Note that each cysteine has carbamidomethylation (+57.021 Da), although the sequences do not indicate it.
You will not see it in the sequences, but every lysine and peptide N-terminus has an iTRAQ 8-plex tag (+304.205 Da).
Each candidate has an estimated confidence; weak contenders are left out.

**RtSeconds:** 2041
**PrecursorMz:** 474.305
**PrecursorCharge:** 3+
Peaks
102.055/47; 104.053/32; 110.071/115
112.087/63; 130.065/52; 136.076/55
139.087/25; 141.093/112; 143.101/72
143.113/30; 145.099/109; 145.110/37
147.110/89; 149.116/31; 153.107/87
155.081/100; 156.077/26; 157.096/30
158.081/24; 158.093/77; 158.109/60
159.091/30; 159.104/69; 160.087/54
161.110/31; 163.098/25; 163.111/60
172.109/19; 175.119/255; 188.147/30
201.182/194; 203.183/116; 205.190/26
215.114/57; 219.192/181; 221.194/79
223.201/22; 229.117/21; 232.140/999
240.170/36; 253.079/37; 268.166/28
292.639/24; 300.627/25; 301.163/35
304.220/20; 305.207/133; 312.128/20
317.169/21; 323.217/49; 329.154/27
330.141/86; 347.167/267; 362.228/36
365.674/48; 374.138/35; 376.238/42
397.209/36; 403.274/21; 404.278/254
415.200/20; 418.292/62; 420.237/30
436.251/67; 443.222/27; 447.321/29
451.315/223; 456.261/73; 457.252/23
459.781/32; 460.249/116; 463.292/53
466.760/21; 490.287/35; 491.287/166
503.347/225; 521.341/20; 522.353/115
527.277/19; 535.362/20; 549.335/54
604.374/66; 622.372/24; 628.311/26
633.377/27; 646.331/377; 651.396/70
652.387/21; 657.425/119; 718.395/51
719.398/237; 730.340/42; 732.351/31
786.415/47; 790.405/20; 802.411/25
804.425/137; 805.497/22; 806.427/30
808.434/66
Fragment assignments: y(1) (451.315), y(2) (522.353), y(3) (651.396), y(6)++ (459.781), b(1) (404.278), b(2) (503.347), b(4) (657.425), y(3)-H2O (633.377), E immonium (102.055)
ID: VVPGIEAK
Confidence: fairly confident, 90%
Other candidates: nothing close
Mods: only the fixed ones
Backbone bonds with an ion: 6 of 7
Species: Penaeus vannamei
Neutral mass: 1419.893 Da
Order not fixed by the main ion series: P3-G4

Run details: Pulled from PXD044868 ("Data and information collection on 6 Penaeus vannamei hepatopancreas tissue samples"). The sample originates from Penaeus vannamei. Conditions of this sample: material: hepatopancreas; treatment: white spot syndrome virus infection; time: 12 h post infection. The protein sample was treated with trypsin for digestion. Analysis was carried out on Q Exactive HF.